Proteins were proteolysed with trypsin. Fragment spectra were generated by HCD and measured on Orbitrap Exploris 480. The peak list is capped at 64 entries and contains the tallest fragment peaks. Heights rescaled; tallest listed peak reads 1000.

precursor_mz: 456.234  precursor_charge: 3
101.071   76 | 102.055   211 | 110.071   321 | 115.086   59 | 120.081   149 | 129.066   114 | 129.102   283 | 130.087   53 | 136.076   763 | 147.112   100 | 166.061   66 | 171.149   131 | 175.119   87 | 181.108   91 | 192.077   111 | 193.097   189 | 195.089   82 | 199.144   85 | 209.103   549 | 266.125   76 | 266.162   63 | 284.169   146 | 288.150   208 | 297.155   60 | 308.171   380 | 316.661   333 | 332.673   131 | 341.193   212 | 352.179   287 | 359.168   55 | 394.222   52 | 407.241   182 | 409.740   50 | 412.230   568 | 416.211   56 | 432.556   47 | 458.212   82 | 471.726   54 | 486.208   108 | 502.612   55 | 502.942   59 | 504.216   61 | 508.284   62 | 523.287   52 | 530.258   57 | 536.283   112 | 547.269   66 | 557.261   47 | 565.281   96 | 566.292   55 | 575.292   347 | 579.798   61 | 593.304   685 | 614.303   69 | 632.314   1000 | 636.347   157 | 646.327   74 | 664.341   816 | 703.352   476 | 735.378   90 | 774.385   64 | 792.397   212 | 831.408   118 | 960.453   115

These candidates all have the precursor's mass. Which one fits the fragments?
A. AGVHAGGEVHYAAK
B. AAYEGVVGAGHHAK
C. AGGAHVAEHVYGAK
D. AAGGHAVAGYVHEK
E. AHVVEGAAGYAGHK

Answer: E

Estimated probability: 99%
Fragment assignments: 101.071 = int GA-28 | 102.055 = imm E | 110.071 = imm H | 129.066 = int GA | 129.102 = y1-18 | 130.087 = y1-17 | 136.076 = imm Y | 147.112 = y1 | 171.149 = int VV-28 | 181.108 = a2 | 195.089 = int GH | 199.144 = int VV | 209.103 = b2 | 266.125 = int AGH | 266.162 = y2-18 | 284.169 = y2 | 288.150 = y5^2 | 297.155 = b6^2 | 308.171 = b3 | 316.661 = y6^2 | 332.673 = b7^2 | 341.193 = y3 | 352.179 = y7^2 | 394.222 = y4-18 | 407.241 = b4 | 412.230 = y4 | 416.211 = y9^2 | 432.556 = y13^3 | 471.726 = y10-18^2 | 508.284 = a5 | 536.283 = b5 | 575.292 = y5 | 579.798 = y12^2 | 593.304 = b6 | 632.314 = y6 | 636.347 = a7 | 646.327 = b7-18 | 664.341 = b7 | 703.352 = y7 | 735.378 = b8 | 774.385 = y8 | 792.397 = b9 | 831.408 = y9 | 960.453 = y10